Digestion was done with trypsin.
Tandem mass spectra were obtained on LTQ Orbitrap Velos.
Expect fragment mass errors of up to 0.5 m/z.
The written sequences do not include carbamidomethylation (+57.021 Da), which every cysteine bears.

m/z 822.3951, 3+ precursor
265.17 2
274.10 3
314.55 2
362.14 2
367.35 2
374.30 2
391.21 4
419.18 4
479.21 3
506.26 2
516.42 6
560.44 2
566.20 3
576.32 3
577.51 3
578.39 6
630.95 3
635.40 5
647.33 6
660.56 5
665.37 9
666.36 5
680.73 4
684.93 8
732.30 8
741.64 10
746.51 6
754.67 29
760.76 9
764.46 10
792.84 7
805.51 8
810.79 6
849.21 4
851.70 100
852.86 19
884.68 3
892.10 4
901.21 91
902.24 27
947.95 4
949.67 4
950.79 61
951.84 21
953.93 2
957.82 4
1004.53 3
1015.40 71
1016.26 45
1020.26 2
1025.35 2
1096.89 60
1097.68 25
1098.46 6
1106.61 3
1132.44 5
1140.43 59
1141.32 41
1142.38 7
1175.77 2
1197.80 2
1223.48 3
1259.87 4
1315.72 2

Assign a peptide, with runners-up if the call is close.
* DASYEVVGYLVEELRDESTYK, probability 99%

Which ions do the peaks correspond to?
851.70 y14(2+), 901.21 y15(2+), 1015.40 y17(2+), 950.79 y16(2+), 1096.89 y18(2+), 1140.43 y19(2+) or y9, 754.67 y19-H2O(3+), 764.46 b7, 741.64 y12(2+), 665.37 b6, 760.76 y19(3+), 684.93 y11(2+), 746.51 b7-H2O, 647.33 b6-H2O, 666.36 b6 isotope, 635.40 y10(2+), 419.18 b4-H2O, 274.10 b3, 566.20 b5, 1175.77 y20(2+)

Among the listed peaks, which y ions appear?
y10, y11, y12, y14, y15, y16, y17, y18, y19 and y20.